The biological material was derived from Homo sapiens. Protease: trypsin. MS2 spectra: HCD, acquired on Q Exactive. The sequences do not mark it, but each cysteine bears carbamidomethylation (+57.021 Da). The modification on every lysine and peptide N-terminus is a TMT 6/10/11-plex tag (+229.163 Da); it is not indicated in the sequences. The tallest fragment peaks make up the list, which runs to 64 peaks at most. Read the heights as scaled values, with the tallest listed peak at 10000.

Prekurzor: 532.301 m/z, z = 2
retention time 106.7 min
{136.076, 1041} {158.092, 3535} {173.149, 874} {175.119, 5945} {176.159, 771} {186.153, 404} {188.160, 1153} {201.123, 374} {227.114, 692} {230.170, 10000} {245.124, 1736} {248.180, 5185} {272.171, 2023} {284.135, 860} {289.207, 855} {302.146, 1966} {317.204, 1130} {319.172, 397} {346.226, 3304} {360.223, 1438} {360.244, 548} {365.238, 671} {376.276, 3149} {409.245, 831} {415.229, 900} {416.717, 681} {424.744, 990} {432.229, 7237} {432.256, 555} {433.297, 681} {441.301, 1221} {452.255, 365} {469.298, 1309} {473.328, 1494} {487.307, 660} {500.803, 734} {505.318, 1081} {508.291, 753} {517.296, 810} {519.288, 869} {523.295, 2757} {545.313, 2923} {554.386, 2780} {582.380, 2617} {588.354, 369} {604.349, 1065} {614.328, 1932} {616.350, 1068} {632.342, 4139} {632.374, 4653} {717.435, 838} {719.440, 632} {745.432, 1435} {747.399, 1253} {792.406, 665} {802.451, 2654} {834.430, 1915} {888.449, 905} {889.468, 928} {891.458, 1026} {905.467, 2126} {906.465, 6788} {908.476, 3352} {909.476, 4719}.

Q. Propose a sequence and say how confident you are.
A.
- SDLSLGSR | 0.99

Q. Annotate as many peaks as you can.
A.
m/z 158.092: y(1)-NH3
m/z 175.119: y(1)
m/z 230.170: whole tag
m/z 245.124: y(2)-NH3
m/z 289.207: a(1)
m/z 302.146: y(3)-NH3
m/z 317.204: b(1)
m/z 319.172: y(3)
m/z 415.229: y(4)-NH3
m/z 432.229: b(2)
m/z 432.256: y(4)
m/z 519.288: y(5)
m/z 523.295: p-H2O^2
m/z 545.313: b(3)
m/z 604.349: a(4)
m/z 632.342: b(4)
m/z 632.374: y(6)
m/z 717.435: a(5)
m/z 745.432: b(5)
m/z 747.399: y(7)
m/z 802.451: b(6)

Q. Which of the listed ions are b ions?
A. b1, b2, b3, b4, b5 and b6.

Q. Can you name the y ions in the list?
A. y1, y3, y4, y5, y6 and y7.

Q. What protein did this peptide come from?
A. Sorting nexin-18 (SNX18, Q96RF0), residues 199 to 206.